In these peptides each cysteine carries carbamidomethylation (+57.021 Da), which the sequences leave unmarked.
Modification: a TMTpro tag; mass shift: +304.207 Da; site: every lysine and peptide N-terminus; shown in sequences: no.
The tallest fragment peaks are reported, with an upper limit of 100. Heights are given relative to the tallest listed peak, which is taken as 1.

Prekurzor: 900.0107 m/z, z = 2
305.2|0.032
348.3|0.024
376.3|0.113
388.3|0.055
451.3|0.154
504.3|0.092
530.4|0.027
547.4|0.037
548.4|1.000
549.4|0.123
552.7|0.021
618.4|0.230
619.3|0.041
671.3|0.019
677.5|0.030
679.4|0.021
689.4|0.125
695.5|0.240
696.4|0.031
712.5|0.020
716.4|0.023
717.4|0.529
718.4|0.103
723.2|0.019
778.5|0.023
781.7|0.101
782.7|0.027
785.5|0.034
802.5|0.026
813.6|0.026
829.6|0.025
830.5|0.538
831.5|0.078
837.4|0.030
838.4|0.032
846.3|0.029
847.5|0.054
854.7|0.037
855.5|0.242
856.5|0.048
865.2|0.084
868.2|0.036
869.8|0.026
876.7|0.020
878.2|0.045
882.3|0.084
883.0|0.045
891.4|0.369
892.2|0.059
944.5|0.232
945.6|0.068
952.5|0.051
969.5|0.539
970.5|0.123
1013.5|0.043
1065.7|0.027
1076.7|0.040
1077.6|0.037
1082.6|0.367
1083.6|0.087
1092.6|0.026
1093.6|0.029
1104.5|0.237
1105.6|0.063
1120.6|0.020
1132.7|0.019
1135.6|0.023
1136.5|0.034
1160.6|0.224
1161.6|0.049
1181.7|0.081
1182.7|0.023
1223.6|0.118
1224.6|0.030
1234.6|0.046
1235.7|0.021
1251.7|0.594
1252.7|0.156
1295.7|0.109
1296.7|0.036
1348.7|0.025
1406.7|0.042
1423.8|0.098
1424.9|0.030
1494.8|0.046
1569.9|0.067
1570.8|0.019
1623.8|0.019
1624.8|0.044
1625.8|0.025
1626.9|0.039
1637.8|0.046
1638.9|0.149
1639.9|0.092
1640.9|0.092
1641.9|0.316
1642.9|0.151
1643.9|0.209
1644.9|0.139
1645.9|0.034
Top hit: AQNVINCFPK 0.99
Monoisotopic mass: 1798.0057 Da
Matched intensity: 71%
Backbone bonds with an ion: 9 of 9
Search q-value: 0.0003
Protein: PAX3- and PAX7-binding protein 1 (PAXBP1, Q9Y5B6)
Protein positions: 825-834
Peaks accounted for: y1 at 451.3 | y2 at 548.4 | y3 at 695.5 | y4 at 855.5 | y5 at 969.5 | y6 at 1082.6 | y7 at 1181.7 | y8 at 1295.7 | y9 at 1423.8 | b1 at 376.3 | b2 at 504.3 | b3 at 618.4 | b4 at 717.4 | b5 at 830.5 | b6 at 944.5 | b7 at 1104.5 | b8 at 1251.7 | b9 at 1348.7 | y2-H2O at 530.4 | y3-H2O at 677.5 | y4-H2O at 837.4 | y4-NH3 at 838.4 | y5-NH3 at 952.5 | y6-NH3 at 1065.7 | y9-NH3 at 1406.7 | b5-NH3 at 813.6 | b8-NH3 at 1234.6 | a1 at 348.3 | a4 at 689.4 | a5 at 802.5 | a8 at 1223.6 | prec-H2O^2 at 891.4 | y2 M+1 at 549.4 | b3 M+1 at 619.3 | y3 M+1 at 696.4 | b4 M+1 at 718.4 | b5 M+1 at 831.5 | y4 M+1 at 856.5 | b6 M+1 at 945.6 | y5 M+1 at 970.5 | y6 M+1 at 1083.6 | b7 M+1 at 1105.6 | y7 M+1 at 1182.7 | b8-NH3 M+1 at 1235.7 | b8 M+1 at 1252.7 | y8 M+1 at 1296.7 | y9 M+1 at 1424.9

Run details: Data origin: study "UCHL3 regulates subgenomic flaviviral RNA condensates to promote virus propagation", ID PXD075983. Species sampled: Homo sapiens. The sample: strain: HEK293; material: streptavidin pulldown of cell lysate; extract: biotinylated proteins (BASU proximity labelling, streptavidin enrichment); mixed conditions: ZIKV sfRNA-BoxB or control RNA motif, Zika virus or mock infection. Cleavage enzyme: trypsin. Precursors were fragmented using CID; instrument: Q Exactive HF. Fragment m/z values are accurate only to about 0.5.